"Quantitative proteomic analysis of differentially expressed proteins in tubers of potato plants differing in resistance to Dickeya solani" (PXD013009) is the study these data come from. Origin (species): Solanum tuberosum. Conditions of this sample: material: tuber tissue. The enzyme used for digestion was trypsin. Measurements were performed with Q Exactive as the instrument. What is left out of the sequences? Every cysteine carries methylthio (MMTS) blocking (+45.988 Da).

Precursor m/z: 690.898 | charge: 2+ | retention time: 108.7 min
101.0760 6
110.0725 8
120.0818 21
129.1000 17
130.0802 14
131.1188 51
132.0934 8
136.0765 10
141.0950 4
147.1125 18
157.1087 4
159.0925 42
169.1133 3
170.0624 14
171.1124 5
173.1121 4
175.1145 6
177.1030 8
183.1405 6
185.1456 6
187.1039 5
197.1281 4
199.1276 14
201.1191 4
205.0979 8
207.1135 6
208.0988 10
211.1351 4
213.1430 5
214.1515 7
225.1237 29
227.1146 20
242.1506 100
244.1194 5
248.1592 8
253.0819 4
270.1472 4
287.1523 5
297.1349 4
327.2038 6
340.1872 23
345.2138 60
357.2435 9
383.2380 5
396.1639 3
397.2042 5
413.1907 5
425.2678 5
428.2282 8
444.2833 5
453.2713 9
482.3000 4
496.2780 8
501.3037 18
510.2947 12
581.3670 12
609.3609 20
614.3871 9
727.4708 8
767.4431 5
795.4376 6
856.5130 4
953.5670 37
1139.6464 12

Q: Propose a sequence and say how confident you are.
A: LQWPELIGVPTK
Assignment confidence: 99%

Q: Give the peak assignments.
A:
147.1125: y1
159.0925: Imm-W
171.1124: IG internal
197.1281: VP internal
225.1237: b2-17
242.1506: b2
248.1592: y2
327.2038: y3-18
340.1872: PEL internal
345.2138: y3
428.2282: b3
444.2833: y4
453.2713: PELI internal
501.3037: y5
510.2947: PELIG internal
609.3609: PELIGV internal
614.3871: y6
727.4708: y7
856.5130: y8
953.5670: y9
1139.6464: y10

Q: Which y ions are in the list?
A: y1, y2, y3, y4, y5, y6, y7, y8, y9 and y10.

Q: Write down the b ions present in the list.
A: b2 and b3.

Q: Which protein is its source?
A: Chymotrypsin inhibitor I, A, B and C subunits (P01052), residues 9 to 20 (not unique: other genes encoding it, 1).